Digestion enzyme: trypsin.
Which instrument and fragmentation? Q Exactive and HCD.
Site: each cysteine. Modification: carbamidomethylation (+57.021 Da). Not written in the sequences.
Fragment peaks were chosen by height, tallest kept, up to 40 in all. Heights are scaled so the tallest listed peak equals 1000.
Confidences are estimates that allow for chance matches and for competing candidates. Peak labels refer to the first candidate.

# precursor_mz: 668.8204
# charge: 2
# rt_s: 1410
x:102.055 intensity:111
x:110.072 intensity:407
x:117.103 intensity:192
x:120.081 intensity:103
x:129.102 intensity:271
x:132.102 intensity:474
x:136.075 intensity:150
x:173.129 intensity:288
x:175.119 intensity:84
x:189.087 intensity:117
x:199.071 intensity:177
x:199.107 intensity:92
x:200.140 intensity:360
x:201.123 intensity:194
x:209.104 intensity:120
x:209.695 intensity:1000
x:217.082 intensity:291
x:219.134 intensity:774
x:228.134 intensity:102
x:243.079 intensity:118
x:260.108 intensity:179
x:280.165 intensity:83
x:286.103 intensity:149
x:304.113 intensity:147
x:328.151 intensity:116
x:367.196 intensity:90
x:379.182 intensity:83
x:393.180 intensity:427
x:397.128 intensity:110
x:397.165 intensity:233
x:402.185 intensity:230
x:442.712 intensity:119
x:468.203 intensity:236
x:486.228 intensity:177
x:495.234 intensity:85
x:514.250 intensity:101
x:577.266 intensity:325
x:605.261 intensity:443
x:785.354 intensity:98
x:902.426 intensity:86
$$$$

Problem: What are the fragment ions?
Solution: {"132.102": "y1", "219.134": "y2", "260.108": "b2", "397.165": "b3", "468.203": "b4", "605.261": "b5", "402.185": "b7^2", "902.426": "b8", "495.234": "b9^2", "201.123": "y2-18", "785.354": "b7-18", "393.180": "b7-18^2", "442.712": "b8-18^2", "486.228": "b9-18^2", "577.266": "a5", "189.087": "internal-SE-28", "199.071": "internal-SE-18", "199.107": "internal-PT", "209.104": "internal-HA", "217.082": "internal-SE", "286.103": "internal-SES-18", "304.113": "internal-SES", "514.250": "internal-PTVSE", "102.055": "immonium E", "110.072": "immonium H"}

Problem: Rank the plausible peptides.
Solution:
#1 VCHAHPTVSESL: high

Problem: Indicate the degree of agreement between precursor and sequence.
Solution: Using the theoretical m/z of 668.8193, one obtains an error of +1.6 ppm.